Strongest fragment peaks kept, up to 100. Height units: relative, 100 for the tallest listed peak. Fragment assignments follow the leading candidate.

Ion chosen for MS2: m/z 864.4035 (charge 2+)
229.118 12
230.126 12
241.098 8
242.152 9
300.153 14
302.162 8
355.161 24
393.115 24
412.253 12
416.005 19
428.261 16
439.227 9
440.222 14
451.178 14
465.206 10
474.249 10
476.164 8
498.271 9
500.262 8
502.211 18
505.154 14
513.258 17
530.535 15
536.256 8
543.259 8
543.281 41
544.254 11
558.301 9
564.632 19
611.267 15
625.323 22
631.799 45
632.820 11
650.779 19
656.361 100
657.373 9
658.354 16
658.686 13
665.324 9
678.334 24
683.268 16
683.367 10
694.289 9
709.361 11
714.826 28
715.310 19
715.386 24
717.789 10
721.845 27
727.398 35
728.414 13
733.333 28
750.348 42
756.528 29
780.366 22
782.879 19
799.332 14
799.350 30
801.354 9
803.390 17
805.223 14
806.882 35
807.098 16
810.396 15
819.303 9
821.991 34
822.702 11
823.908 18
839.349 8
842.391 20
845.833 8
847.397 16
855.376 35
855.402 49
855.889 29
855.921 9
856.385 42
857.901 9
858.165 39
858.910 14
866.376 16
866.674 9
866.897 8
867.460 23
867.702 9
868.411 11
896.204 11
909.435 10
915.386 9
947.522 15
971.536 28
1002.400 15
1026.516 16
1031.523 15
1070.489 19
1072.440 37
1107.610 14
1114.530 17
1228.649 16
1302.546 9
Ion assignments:
m/z 611.267: y5
m/z 799.350: y7 +TS
m/z 1072.440: y10 +ASD
m/z 650.779: y12 2+ +DI
m/z 714.826: y13 2+ +K
m/z 750.348: y14 2+ +A
m/z 806.882: y15 2+ +L
m/z 229.118: b2 +DL
m/z 300.153: b3 +A
m/z 543.281: b5 +KD
m/z 656.361: b6 +I
m/z 727.398: b7 +A
m/z 855.402: precursor-H2O 2+
m/z 855.889: precursor-NH3 2+
m/z 856.385: precursor-NH3 2+ 13C
Candidate sequences:
1. DLAKDIASDTSGDYEK | 99%
Elemental formula: C72H114N18O31; Monoisotopic mass: 1726.7897 Da; Explained intensity: 29%; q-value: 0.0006; Precursor neutral mass: 1726.792 Da

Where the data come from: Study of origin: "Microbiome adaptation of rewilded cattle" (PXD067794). Sample species: Bos taurus. The sample: material: feces; setting: rewilded free-ranging herd, forest and coastal foraging; extract: microbial cell protein, in-gel tryptic digest. Protein cleavage by trypsin. Mass spectrometer: timsTOF Pro.